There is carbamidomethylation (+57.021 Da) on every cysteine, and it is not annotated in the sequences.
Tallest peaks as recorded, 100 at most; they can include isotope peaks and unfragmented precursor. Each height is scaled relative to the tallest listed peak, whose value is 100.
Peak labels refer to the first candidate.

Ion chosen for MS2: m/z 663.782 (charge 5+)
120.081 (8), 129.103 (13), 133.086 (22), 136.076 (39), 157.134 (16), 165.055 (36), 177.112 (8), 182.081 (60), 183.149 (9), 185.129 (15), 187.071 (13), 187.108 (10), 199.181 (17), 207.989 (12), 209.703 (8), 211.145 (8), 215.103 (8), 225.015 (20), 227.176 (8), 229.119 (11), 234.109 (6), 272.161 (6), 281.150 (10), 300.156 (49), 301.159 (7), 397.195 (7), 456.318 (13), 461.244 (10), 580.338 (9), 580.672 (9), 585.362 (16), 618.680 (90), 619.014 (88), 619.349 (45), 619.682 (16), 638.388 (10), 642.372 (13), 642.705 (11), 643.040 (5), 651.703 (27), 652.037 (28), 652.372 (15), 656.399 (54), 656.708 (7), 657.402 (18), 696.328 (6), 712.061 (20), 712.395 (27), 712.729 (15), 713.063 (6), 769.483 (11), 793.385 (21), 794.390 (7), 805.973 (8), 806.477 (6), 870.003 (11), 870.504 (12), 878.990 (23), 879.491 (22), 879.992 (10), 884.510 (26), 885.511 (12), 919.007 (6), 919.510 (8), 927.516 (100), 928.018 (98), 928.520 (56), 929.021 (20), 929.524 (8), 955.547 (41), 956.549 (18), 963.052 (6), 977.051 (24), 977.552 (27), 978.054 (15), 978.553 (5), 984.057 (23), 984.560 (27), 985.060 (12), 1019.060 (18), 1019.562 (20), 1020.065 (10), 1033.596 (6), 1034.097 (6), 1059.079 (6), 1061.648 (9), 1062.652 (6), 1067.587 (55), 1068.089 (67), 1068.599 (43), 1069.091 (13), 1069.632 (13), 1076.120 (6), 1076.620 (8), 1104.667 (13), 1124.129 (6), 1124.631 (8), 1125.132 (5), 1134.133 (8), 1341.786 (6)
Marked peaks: 1068.089 -> y18^2+ isotope, 182.081 -> y1, 1067.587 -> y18^2+, 656.399 -> b6, 300.156 -> int. ALD, 1068.599 -> y18^2+ 2nd isotope, 955.547 -> b9, 136.076 -> Imm-Y, 712.395 -> y18^3+ isotope, 884.510 -> b8, 1019.562 -> y17^2+ isotope, 712.061 -> y18^3+, 956.549 -> b9 isotope, 657.402 -> b6 isotope, 1019.060 -> y17^2+, 585.362 -> b5, 712.729 -> y18^3+ 2nd isotope, 652.372 -> int. PTDKPL, 456.318 -> b4, 885.511 -> b8 isotope, 769.483 -> b7, 638.388 -> b6-H2O, 281.150 -> y2, 1020.065 -> y17^2+ 2nd isotope, 1124.631 -> y19^2+ isotope, 301.159 -> int. ALD isotope, 713.063 -> y18^3+ 3rd isotope, 1341.786 -> y11, 696.328 -> int. PERPTD, 1059.079 -> y18-NH3^2+, 1124.129 -> y19^2+, 1125.132 -> y19^2+ 2nd isotope
Top candidate: KTLIEALDAIIPPERPTDKPLRLPLQDVY
Probability correct: 0.99
PTMs: none
Formula: C152H252N38O44
Calculated monoisotopic mass: 3313.8650 Da
Explained intensity: 36%
Measured neutral mass: 3313.874 Da
Order taken from the database: K1-I4, P13-D18, K19-D27

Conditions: This sample is of Macrostomum lignano origin. Sample conditions: strain: DV1; material: tail tissue; extract: deglycosylated. Protease for the digest: Lys-N. Recorded with HCD fragmentation (instrument: Q Exactive).